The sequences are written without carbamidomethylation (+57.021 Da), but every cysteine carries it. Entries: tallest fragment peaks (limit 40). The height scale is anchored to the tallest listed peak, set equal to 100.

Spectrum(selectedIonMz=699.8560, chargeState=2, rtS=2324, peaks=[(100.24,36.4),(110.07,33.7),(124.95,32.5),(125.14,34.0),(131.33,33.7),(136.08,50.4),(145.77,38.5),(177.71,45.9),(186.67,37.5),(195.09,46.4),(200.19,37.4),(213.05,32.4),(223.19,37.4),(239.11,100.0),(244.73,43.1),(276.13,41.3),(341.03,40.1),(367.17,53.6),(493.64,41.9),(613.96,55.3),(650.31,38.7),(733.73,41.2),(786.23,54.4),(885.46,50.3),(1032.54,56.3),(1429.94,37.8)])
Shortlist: {"THQFPSLSPEQK": "90%"}
Modified residues: none
Bonds covered: 3 of 11
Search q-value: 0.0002
Protein's organism: Sparus aurata
Stretches of unproven order: T1-H2, P5-K12
Ion assignments:
110.07 immonium H
239.11 b2
367.17 b3
885.46 y8
1032.54 y9

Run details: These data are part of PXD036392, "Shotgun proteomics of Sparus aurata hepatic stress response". The biological material was derived from Sparus aurata. The peptides result from digestion with trypsin. The mass spectrometer used for acquisition was Q Exactive.